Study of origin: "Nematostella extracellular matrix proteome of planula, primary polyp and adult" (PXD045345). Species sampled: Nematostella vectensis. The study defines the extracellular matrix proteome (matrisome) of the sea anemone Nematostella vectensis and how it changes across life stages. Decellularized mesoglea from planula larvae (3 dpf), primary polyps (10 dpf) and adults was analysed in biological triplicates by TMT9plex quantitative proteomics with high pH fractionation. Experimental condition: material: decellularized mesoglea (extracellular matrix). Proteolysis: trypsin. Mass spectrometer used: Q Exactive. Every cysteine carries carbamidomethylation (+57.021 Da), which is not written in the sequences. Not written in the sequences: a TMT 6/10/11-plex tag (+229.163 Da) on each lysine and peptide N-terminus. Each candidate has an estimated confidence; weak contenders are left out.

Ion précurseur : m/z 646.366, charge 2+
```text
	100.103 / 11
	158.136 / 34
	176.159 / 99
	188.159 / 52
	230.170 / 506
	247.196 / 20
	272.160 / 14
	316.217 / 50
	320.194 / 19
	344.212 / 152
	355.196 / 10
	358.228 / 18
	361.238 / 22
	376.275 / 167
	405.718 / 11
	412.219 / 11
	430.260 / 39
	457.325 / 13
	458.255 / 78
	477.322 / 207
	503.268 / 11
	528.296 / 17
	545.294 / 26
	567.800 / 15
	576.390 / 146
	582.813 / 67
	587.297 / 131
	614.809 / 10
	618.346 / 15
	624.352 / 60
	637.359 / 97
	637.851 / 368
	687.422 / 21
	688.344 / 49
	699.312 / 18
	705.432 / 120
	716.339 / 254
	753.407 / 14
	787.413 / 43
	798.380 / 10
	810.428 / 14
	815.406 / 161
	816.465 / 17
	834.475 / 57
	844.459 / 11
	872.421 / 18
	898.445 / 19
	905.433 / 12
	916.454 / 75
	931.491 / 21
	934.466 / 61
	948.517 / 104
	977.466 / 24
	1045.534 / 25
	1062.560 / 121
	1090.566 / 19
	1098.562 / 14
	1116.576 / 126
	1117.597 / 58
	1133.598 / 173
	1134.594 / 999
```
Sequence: NNEEVTK
ID confidence: very strong
PTMs: only the fixed ones
Formula: C49[13C]8H96N12[15N]2O19
Calculated mass: 1290.7185 Da
Share of listed intensity explained: 56%
Backbone bonds with an ion: 6 of 6
Protein: methylmalonyl-CoA mutase (NEMVEDRAFT_v1g238314, A7RHJ6)
Residues: 573-579
Species: Nematostella vectensis
Observed mass: 1290.717 Da
Peak labels: y1 = 376.275; y2 = 477.322; y3 = 576.390; y4 = 705.432; y5 = 834.475; y6 = 948.517; b1 = 344.212; b2 = 458.255; b3 = 587.297; b4 = 716.339; b5 = 815.406; b6 = 916.454; y4-H2O = 687.422; y5-H2O = 816.465; y6-NH3 = 931.491; b4-NH3 = 699.312; b5-NH3 = 798.380; b6-H2O = 898.445; a1 = 316.217; a2 = 430.260; a4 = 688.344; a5 = 787.413; prec-H2O++ = 637.359; prec-NH3++ = 637.851; cleaved tag = 230.170